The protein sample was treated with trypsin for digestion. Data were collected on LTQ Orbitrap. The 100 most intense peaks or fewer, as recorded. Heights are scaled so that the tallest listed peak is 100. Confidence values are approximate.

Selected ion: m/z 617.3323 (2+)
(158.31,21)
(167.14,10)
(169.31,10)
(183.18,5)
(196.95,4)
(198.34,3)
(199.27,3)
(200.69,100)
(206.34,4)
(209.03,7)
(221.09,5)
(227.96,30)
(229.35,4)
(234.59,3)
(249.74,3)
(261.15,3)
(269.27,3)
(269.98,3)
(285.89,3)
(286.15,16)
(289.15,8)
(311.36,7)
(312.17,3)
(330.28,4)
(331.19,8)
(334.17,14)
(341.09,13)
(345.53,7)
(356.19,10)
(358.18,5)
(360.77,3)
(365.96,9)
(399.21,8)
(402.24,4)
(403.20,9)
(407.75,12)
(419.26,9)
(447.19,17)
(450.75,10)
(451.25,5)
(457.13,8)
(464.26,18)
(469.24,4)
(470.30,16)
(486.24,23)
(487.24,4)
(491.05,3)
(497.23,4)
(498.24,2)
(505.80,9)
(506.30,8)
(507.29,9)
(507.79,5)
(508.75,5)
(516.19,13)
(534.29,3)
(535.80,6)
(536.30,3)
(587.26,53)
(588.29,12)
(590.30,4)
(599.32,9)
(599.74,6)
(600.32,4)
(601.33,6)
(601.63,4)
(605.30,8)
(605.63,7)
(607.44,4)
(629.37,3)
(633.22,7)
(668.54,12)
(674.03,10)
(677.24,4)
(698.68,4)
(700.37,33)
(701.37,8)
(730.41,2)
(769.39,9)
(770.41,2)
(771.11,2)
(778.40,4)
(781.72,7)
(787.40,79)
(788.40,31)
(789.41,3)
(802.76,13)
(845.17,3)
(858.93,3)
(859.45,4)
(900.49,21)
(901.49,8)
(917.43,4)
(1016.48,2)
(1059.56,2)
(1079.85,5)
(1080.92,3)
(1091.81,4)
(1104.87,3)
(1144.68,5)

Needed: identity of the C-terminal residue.
That is arginine (R).

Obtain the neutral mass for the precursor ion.
Taking the proton mass 1.00728 off the m/z and then multiplying by 2 gives 1232.650 Da.

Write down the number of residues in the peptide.
Its length is 11 residues.

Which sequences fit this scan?
YGLLSLTSSHR
Est. probability: 0.98

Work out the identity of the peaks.
312.17: y2 | 399.21: y3 | 486.24: y4 | 700.37: y6 | 787.40: y7 | 900.49: y8 | 450.75: y8++ | 507.29: y9++ | 535.80: y10++ | 221.09: b2 | 334.17: b3 | 534.29: b5 | 769.39: y7-H2O | 730.41: b7-H2O | 451.25: y8++ isotope | 487.24: y4 isotope | 507.79: y9++ isotope | 536.30: y10++ isotope | 701.37: y6 isotope | 788.40: y7 isotope | 789.41: y7 2nd isotope | 901.49: y8 isotope